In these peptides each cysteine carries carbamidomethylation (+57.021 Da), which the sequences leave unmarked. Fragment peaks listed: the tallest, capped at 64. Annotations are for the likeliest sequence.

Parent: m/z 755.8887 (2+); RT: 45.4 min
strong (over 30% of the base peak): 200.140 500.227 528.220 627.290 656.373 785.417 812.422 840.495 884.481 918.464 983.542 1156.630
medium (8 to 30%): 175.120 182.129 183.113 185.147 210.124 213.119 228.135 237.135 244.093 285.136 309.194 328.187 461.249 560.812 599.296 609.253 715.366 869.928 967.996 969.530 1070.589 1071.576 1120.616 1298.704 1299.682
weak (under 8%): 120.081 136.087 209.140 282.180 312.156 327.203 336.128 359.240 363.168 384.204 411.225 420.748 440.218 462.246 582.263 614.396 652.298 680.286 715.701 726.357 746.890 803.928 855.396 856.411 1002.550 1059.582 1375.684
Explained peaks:
- F immonium, 120.08
- y1, 175.12
- b3, 244.09
- y3, 359.24
- y7-H2O++, 384.20
- a5, 500.23
- b5, 528.22
- y10++, 560.81
- a6, 599.30
- b6, 627.29
- y6, 656.37
- b7, 726.36
- p-H2O++, 746.89
- y7, 785.42
- b8, 855.40
- y8, 884.48
- y9, 983.54
- y10, 1120.62
Best candidate: AGDFHVVEPAEALR
ID confidence: high
Could also be: none found
Modifications: none; Formula: C67H103N19O21; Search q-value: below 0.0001; Protein: Pyrroline-5-carboxylate reductase (proC, Q578R1); Residues: 29-42; Precursor neutral mass: 1509.763 Da
Looks chimeric with: VIDLTEPETLRPK [z=2] - b3 328.19, y5 614.40, y7 840.50, y9 1070.59, y11 1298.70

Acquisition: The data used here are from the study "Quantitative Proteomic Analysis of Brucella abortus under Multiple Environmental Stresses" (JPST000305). The sample comes from Brucella abortus. The sample: strain: 104-M; material: cells. Digestion enzyme: trypsin. The mass spectrometer used for acquisition was Q Exactive.